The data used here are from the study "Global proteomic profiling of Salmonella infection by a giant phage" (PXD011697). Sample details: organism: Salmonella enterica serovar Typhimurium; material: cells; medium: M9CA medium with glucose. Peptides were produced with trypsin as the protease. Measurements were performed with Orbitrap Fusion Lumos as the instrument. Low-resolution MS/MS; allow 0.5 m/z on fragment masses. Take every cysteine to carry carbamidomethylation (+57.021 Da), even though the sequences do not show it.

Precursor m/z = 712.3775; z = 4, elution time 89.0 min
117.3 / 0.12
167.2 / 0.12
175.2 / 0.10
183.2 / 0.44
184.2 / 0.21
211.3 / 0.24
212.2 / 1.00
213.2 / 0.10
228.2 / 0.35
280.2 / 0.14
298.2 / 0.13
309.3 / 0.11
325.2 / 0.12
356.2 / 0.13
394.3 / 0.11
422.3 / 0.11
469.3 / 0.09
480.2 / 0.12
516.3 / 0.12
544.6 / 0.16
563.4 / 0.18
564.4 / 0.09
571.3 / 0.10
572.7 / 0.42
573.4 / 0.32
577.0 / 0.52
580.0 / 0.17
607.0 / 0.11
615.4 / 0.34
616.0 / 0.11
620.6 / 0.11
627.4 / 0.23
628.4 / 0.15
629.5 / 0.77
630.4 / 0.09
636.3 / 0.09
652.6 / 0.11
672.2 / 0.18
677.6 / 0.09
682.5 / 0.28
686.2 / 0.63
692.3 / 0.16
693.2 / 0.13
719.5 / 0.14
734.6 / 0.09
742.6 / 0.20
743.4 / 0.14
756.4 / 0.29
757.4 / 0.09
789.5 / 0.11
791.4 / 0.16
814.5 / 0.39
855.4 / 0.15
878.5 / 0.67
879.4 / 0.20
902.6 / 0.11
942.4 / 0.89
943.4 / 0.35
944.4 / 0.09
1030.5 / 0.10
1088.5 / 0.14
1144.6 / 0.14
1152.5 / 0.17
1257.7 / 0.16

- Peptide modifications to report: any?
  Yes - oxidation on M22 and oxidation on M25.

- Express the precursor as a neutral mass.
  Neutral mass: 2845.481 Da; formula: (m/z − 1.00728) × 4.

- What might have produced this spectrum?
  VQQLIHPGAEALLLPNPISVEM[Oxidation]SAM[Oxidation]R (0.99)

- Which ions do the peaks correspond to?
  y8 = 942.4; b12(2+) = 629.5; y16-18(2+) = 878.5; b13(2+) = 686.2; y10(2+) = 577.0; b11(2+) = 572.7; y8 iso1 = 943.4; b2 = 228.2; y6 = 756.4; y12(2+) = 682.5; y5 = 627.4; b14(2+) = 742.6; y10 = 1152.5; b12 = 1257.7; y7 = 855.4; b6 = 719.5; b11 = 1144.6; b3 = 356.2; y4 = 480.2; y1 = 175.2; b4 = 469.3; y6 iso1 = 757.4

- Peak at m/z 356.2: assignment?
  The m/z 356.2 peak is b3, meaning the first 3 residues (VQQ), charge 1+.